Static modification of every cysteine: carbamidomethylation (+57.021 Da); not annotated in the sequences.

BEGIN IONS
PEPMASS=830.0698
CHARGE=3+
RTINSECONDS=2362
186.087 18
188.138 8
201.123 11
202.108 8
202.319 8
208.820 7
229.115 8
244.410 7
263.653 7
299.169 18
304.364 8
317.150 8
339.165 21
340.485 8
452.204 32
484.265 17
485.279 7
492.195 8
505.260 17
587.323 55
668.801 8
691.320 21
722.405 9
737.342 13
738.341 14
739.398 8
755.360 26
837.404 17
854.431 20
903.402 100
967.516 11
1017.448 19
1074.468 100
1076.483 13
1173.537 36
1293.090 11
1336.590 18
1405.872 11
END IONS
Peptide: EVQANNVVLGQYVGNPDGEGEATK [good]
Modifications: none | Elemental formula: C105H166N30O40 | Theoretical neutral mass: 2487.1878 Da | Order not fixed by the main ion series: E1-V2, Q3-V7, G10-Q11, P16-D17, G18-E19, G20-K24
Fragment assignments: 186.087: internal-AN; 201.123: a_2+; 229.115: b_2+; 299.169: internal-VQA; 339.165: b_3-H2O+; 452.204: y_9++; 505.260: y_5+; 668.801: y_13++; 691.320: y_7+; 737.342: b_7-H2O+; 738.341: b_7-NH3+; 755.360: b_7+; 837.404: b_8-NH3+; 854.431: b_8+; 903.402: y_9+; 967.516: b_9+; 1017.448: y_10+; 1074.468: y_11+; 1173.537: y_12+; 1336.590: y_13+

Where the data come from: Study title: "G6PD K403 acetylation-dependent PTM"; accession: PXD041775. Biological source: Homo sapiens. Sample conditions: strain: HEK293T; material: immunoprecipitated Flag-tagged G6PD (gel band); extract: anti-Flag immunoprecipitation, in-gel tryptic digest. For digestion, trypsin was used. Which instrument and fragmentation? Q Exactive and HCD.